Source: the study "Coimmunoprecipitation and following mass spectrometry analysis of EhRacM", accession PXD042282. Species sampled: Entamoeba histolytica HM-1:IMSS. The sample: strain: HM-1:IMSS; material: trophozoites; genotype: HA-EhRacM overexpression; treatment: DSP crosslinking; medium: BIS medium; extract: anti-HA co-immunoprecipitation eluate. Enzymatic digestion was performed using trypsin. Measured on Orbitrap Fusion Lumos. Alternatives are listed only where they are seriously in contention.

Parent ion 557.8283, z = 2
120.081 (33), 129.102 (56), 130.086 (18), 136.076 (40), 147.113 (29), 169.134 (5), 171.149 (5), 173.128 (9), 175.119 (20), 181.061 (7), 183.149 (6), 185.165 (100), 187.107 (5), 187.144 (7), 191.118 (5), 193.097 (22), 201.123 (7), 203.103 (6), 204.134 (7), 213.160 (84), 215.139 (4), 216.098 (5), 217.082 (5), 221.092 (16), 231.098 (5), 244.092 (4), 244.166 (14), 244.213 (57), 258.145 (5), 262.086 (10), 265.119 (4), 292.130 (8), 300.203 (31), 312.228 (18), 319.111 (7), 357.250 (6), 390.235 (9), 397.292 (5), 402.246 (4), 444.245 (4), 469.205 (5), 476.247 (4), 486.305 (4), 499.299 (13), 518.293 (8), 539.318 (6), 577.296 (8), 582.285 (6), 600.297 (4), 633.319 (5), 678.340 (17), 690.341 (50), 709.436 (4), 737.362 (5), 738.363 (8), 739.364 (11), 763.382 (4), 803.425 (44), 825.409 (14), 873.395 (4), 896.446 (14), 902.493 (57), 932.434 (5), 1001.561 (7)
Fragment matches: 147.113 = y1 +K, 204.134 = y2 +G, 390.235 = y4 +SV, 518.293 = y5 +Q, 633.319 = y6 +D, 690.341 = y7 +G, 803.425 = y8 +I, 902.493 = y9 +V, 1001.561 = y10 +V, 213.160 = b2 +IV, 312.228 = b3 +V, 129.102 = y1-H2O, 130.086 = y1-NH3, 187.107 = y2-NH3, 185.165 = a2, 216.098 = QS internal, 244.092 = DQ internal
Best hit: IVVIGDQSVGK, 0.95
Mods: none | Formula: C49H87N13O16 | Precursor error: +2.4 ppm | Cleavages seen: 9 of 10 | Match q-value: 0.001 | Source protein: Rab family GTPase (EHI_129740, A0A8U0WPU8) | Residues: 10-20 | Observed mass: 1113.642 Da | Residues the ladder does not order: S8-V9
Likely co-fragmented peptide: GYAFTTTAER (2+), giving 175.119 = y1, 221.092 = b2, 292.130 = b3, 476.247 = y4, 577.296 = y5, 678.340 = y6, 825.409 = y7, 896.446 = y8